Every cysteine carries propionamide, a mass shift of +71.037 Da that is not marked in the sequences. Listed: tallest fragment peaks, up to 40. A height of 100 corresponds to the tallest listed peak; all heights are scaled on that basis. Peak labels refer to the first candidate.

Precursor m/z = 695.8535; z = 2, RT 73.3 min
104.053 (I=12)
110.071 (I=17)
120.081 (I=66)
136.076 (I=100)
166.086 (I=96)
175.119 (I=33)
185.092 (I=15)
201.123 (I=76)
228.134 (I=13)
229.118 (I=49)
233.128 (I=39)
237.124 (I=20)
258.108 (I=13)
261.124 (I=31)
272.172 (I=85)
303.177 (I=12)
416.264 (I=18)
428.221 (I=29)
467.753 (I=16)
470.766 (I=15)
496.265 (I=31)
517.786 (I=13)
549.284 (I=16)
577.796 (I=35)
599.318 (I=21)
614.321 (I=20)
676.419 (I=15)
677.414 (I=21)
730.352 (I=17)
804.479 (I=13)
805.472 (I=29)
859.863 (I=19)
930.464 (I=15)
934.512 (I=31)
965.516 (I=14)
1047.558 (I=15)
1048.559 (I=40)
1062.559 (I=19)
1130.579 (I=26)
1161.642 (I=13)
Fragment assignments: H immonium (110.07); F immonium (120.08); Y immonium (136.08); y1+ (166.09); internal-PS (185.09); internal-SL (201.12); a2+ (233.13); y2+ (237.12); internal-EGA (258.11); b2+ (261.12); b8++ (428.22); b10++ (549.28); b11++ (577.80); y12++ (614.32); y7+ (730.35); y9+ (930.46); y11+ (1130.58)
Top hit: YPSLSLHGIEGAF
Estimated confidence: 50%
Other candidates: YPSLSIHGIEGAF [50%]
Mass alone cannot separate the I and L versions.

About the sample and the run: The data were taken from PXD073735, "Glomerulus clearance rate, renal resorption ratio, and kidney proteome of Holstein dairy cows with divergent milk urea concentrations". Biological source: Bos taurus. The sample: strain: German Holstein; material: kidney cortex and medulla; medium: total mixed ration, 15% crude protein. The protease here was trypsin. Acquisition was done on Q Exactive HF.